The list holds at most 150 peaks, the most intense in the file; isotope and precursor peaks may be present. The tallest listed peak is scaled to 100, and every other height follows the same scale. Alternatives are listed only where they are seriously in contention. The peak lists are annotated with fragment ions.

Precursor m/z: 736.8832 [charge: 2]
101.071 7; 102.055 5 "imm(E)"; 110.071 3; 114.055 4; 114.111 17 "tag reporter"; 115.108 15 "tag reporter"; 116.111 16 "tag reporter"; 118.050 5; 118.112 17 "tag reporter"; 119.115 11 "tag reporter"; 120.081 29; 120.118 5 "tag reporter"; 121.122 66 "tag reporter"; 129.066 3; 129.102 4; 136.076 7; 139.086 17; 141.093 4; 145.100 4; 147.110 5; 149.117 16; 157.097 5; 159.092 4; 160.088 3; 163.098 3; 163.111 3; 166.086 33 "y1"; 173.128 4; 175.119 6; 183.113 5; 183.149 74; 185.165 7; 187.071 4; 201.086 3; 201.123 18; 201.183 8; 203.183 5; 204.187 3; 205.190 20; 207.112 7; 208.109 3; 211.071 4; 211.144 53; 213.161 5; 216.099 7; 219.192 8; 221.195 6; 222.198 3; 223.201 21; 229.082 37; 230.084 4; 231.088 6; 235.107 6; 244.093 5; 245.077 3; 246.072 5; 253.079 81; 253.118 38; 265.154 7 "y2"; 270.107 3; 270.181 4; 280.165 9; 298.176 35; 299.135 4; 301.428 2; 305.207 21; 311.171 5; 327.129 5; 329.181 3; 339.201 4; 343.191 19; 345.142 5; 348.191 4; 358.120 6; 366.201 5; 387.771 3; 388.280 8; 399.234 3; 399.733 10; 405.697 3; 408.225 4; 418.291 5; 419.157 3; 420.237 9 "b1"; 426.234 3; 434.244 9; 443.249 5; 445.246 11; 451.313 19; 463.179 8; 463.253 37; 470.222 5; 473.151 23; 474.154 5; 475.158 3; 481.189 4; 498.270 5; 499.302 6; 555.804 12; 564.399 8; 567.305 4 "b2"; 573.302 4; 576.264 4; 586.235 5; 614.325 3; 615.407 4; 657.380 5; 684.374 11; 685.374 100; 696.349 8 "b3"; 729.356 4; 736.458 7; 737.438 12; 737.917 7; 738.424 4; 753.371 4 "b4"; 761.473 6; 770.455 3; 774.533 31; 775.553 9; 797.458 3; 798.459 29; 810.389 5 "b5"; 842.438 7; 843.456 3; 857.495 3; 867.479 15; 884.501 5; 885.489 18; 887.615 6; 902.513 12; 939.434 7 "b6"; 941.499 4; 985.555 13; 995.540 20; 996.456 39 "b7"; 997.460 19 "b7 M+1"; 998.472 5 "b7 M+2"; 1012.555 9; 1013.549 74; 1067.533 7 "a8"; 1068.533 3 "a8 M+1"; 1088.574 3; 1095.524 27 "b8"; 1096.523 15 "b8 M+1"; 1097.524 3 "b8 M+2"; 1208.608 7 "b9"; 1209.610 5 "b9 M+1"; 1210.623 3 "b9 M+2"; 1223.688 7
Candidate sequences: {"[iTRAQ8plex]-DFEGGEGVLVF": 0.90}
Modifications: an iTRAQ 8-plex tag on the N-terminus; Calculated monoisotopic mass: 1471.7502 Da; Precursor error: +1.1 ppm; Explained intensity: 21%; Cleavages seen: 10 of 10; From protein: Sodium-calcium exchanger 1 isoform 1 (C7M84_012509, A0A3R7Q5S5); Position in protein: 286-296; Observed mass: 1471.752 Da

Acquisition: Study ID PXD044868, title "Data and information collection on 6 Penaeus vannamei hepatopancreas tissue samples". Sample origin: Penaeus vannamei. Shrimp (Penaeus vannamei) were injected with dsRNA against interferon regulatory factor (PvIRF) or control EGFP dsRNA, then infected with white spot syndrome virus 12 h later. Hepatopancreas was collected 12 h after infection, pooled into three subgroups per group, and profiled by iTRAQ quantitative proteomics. Sample conditions: material: hepatopancreas; treatment: white spot syndrome virus infection; time: 12 h post infection. Proteolysis was carried out with trypsin. Instrument | Q Exactive HF.